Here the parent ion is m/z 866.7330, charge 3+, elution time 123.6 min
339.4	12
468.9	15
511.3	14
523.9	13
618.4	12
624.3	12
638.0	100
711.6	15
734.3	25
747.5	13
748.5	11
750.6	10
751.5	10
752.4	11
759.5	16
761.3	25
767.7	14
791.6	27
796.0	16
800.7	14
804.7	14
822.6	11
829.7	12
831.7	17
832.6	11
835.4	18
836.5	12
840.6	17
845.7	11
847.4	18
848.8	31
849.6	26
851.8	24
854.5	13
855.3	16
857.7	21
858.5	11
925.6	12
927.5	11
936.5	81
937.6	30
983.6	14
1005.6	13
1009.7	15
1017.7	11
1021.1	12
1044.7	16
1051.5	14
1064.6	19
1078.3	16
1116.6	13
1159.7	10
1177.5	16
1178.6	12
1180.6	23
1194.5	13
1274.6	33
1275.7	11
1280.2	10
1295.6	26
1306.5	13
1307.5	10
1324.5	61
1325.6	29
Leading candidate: C[+57.0215]SVAEIDSEEGFPIQPSQIGFC[+57.0215]K - 0.90
Modified residues: carbamidomethylation on C1 and carbamidomethylation on C22 | Explained intensity: 43% | Bonds covered: 7 of 22 | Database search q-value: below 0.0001 | Order not shown by the fragments: C1-E9, E10-F12, P13-I14, P16-S17, G20-K23
Peak assignments: 468.9 -> y8(2+), 511.3 -> y4, 624.3 -> y5, 638.0 -> y11(2+), 711.6 -> y12(2+) or b13(2+), 734.3 -> y6-H2O, 752.4 -> y6, 804.7 -> y14(2+), 936.5 -> y8, 937.6 -> y8 M+1, 1044.7 -> b19(2+), 1064.6 -> y9, 1177.5 -> y10 or b11, 1274.6 -> y11, 1275.7 -> y11 M+1, 1306.5 -> b12-H2O, 1307.5 -> b12-H2O M+1, 1324.5 -> b12, 1325.6 -> b12 M+1

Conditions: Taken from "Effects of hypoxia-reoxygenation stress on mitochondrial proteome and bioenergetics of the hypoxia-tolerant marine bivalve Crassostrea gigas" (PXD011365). The origin of the sample is Magallana gigas. The sample: material: gill mitochondria; extract: phosphoprotein-enriched mitochondrial proteins. Proteins were cut into peptides with trypsin. Fragmentation used: CID. Fragments were measured at unit resolution, so match them within 0.5 m/z.